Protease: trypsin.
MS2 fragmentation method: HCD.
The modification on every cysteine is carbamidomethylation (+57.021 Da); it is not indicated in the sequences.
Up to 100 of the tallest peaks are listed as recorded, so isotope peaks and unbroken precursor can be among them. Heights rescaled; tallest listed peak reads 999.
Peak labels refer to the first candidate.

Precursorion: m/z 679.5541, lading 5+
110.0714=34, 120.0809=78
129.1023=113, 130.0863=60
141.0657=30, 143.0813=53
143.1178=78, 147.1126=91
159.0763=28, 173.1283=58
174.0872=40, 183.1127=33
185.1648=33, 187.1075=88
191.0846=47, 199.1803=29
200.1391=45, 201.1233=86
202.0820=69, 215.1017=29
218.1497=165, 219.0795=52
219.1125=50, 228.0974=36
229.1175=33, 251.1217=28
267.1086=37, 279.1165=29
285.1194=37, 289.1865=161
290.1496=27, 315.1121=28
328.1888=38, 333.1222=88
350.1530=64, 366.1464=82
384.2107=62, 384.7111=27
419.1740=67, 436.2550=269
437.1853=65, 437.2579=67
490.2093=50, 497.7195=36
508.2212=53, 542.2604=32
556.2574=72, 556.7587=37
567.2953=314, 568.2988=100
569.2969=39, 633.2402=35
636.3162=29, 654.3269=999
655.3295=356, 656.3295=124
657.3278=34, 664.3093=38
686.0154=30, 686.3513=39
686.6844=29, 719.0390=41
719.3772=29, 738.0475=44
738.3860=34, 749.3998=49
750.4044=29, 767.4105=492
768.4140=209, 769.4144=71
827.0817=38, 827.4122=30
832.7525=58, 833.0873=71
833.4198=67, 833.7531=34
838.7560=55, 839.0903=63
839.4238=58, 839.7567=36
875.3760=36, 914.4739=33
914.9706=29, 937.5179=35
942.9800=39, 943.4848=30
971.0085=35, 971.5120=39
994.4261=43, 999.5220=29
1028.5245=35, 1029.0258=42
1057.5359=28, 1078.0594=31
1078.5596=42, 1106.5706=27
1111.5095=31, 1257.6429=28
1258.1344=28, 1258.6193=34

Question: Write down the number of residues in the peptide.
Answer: It contains 31 residues.

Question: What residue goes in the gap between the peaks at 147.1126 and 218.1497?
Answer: It works out to 71.0371, which fits alanine (A) (residue mass 71.0371).

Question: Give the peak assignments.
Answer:
| m/z | ion |
|---|---|
| 110.0714 | imm. H |
| 120.0809 | imm. F |
| 129.1023 | y1-18 |
| 130.0863 | y1-17 |
| 141.0657 | int GT-18 |
| 143.0813 | int AA |
| 147.1126 | y1 |
| 159.0763 | int GT |
| 174.0872 | a2 |
| 187.1075 | int DV-28 |
| 191.0846 | int SM-28 |
| 200.1391 | y2-18 |
| 201.1233 | y2-17 |
| 202.0820 | b2 |
| 215.1017 | int DV |
| 218.1497 | y2 |
| 219.0795 | int SM |
| 219.1125 | int FA |
| 229.1175 | int LD |
| 251.1217 | int MF-28 |
| 279.1165 | int MF |
| 289.1865 | y3 |
| 290.1496 | int FAA |
| 315.1121 | b3-18 |
| 328.1888 | int VLD |
| 333.1222 | b3 |
| 350.1530 | int MFA |
| 366.1464 | int SMF |
| 384.2107 | y7^2 |
| 384.7111 | y7^2 isotope |
| 436.2550 | y4 |
| 437.1853 | int SMFA |
| 437.2579 | y4 isotope |
| 497.7195 | b8-18^2 |
| 556.2574 | b9^2 |
| 556.7587 | b9^2 isotope |
| 567.2953 | y5 |
| 568.2988 | y5 isotope |
| 569.2969 | y5 2nd isotope |
| 633.2402 | b5 |
| 636.3162 | y6-18 |
| 654.3269 | y6 |
| 655.3295 | y6 isotope |
| 656.3295 | y6 2nd isotope |
| 657.3278 | y6 3rd isotope |
| 686.0154 | b17^3 |
| 686.3513 | b17^3 isotope |
| 686.6844 | b17^3 2nd isotope |
| 719.0390 | b18^3 |
| 719.3772 | b18^3 isotope |
| 738.0475 | b19^3 |
| 738.3860 | b19^3 isotope |
| 749.3998 | y7-18 |
| 750.4044 | y7-18 isotope |
| 767.4105 | y7 |
| 768.4140 | y7 isotope |
| 769.4144 | y7 2nd isotope |
| 838.7560 | b23^3 |
| 839.0903 | b23^3 isotope |
| 839.4238 | b23^3 2nd isotope |
| 839.7567 | b23^3 3rd isotope |
| 875.3760 | b7 |
| 914.4739 | b15^2 |
| 914.9706 | b15^2 isotope |
| 937.5179 | y9 |
| 971.0085 | b16^2 |
| 971.5120 | b16^2 isotope |
| 994.4261 | b8-18 |
| 1028.5245 | b17^2 |
| 1029.0258 | b17^2 isotope |
| 1078.0594 | b18^2 |
| 1078.5596 | b18^2 isotope |
| 1106.5706 | b19^2 |
| 1111.5095 | b9 |

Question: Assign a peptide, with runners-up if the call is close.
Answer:
1) NSMYHNKHVFKDKVVLDVGSGTGILSMFAAK	99%